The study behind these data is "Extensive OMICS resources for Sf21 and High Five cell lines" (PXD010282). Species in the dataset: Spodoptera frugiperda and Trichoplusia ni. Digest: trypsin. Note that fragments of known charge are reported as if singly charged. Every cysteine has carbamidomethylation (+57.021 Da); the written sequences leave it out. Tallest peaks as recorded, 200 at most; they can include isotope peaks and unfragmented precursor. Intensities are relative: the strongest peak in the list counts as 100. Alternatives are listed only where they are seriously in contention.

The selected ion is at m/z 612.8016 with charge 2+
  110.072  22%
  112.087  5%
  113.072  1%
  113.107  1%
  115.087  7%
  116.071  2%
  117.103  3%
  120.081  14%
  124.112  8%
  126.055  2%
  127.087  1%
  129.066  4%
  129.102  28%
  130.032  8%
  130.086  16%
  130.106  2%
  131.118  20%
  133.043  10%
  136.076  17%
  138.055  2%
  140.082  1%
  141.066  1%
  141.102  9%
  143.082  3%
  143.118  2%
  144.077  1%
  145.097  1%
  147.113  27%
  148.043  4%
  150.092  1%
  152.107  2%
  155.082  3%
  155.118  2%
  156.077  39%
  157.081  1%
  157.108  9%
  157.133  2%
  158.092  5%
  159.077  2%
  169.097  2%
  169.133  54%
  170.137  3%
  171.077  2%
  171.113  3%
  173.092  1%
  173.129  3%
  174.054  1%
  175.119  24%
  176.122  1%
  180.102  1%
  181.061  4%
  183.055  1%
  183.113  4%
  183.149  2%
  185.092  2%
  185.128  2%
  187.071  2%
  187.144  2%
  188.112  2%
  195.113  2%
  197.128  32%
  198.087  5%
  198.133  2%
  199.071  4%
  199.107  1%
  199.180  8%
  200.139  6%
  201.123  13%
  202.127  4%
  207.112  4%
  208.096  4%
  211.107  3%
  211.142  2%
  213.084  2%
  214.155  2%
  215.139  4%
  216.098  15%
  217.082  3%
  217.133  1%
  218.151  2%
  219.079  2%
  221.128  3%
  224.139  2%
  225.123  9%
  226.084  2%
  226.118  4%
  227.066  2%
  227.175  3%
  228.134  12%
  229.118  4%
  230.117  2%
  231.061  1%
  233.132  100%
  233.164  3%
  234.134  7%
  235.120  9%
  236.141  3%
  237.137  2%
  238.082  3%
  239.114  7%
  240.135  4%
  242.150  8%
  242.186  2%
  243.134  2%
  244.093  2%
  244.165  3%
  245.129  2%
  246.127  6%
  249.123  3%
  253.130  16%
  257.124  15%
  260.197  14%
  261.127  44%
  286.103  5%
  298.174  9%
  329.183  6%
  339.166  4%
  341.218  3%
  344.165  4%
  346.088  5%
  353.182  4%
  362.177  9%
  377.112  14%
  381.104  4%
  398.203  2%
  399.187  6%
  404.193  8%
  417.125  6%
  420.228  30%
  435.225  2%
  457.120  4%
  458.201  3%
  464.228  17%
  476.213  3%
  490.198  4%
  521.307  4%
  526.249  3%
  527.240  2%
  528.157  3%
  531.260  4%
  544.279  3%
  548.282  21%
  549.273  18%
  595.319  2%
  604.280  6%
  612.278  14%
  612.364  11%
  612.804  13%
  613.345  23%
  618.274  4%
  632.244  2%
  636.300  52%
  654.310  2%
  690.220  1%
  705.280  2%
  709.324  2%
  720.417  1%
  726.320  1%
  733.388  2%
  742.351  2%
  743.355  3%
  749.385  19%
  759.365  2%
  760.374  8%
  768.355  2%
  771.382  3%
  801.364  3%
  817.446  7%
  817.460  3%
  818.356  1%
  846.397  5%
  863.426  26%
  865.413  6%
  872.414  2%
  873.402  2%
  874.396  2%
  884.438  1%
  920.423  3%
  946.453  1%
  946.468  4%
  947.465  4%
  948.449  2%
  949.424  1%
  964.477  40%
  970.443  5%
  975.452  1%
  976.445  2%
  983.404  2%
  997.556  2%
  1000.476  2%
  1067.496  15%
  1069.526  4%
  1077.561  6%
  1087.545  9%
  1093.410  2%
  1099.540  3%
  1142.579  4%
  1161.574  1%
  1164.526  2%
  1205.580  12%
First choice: M(ox)LTNISECLK
Estimated confidence: confident, 99%
Runners-up: none
Calculated mass: 1223.5890 Da
Precursor error: -0.3 ppm
Precursor neutral mass: 1223.589 Da
Ion assignments:
* 129.102 = y1-H2O
* 130.086 = y1-NH3
* 130.106 = y1-H2O+i
* 133.043 = imm C(cam)
* 147.113 = y1
* 197.128 = b2-CH4SO
* 198.133 = b2-CH4SO+i
* 233.132 = a2
* 234.134 = a2+i
* 242.186 = y2-H2O
* 260.197 = y2
* 261.127 = b2
* 298.174 = b3-CH4SO
* 329.183 = int(LTN)
* 344.165 = b3-H2O
* 362.177 = b3
* 377.112 = int(SEC)
* 420.228 = y3
* 476.213 = b4
* 490.198 = int(ISEC)
* 531.260 = y4-H2O
* 549.273 = y4
* 612.804 = parent²⁺
* 636.300 = y5
* 749.385 = y6
* 846.397 = y7-NH3
* 863.426 = y7
* 946.468 = y8-H2O
* 947.465 = y8-H2O+i
* 964.477 = y8
* 1077.561 = y9